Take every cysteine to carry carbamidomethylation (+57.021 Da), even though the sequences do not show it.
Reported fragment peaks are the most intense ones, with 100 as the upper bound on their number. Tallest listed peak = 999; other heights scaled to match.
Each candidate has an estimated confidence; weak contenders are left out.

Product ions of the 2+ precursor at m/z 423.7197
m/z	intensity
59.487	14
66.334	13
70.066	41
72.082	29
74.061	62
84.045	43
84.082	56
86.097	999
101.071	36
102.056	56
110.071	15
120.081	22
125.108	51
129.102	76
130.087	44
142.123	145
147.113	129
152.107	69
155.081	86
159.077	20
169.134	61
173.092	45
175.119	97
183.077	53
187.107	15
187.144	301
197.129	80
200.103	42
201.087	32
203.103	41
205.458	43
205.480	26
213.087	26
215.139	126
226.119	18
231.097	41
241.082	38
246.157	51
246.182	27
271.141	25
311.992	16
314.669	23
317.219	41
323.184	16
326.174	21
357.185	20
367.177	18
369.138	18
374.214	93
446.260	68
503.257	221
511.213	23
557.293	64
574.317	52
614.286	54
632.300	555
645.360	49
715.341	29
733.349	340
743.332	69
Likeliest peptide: LTEEQAR (70%); else ITEEQAR (25%)
Leucine and isoleucine cannot be told apart here.
Assignments for the leading candidate: imm T = 74.061; imm E-H2O = 84.045; imm L/I = 86.097; imm Q = 101.071; imm E = 102.056; y1 = 175.119; a2 = 187.144; b2-H2O = 197.129; internal QA = 200.103; internal TE-CO = 203.103; internal TE-H2O = 213.087; b2 = 215.139; internal TE = 231.097; y2 = 246.157; b3-H2O = 326.174; y3-NH3 = 357.185; y6++ = 367.177; y3 = 374.214; y4 = 503.257; y5-H2O = 614.286; y5 = 632.300; y6-H2O = 715.341; y6 = 733.349

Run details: Origin (species): Homo sapiens. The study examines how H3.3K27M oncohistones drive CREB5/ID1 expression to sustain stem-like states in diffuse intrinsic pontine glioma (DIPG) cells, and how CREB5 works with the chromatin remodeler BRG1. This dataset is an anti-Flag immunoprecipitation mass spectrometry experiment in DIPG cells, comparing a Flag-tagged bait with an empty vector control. The protein sample was treated with trypsin for digestion. Run on Q Exactive HF, fragmented with HCD.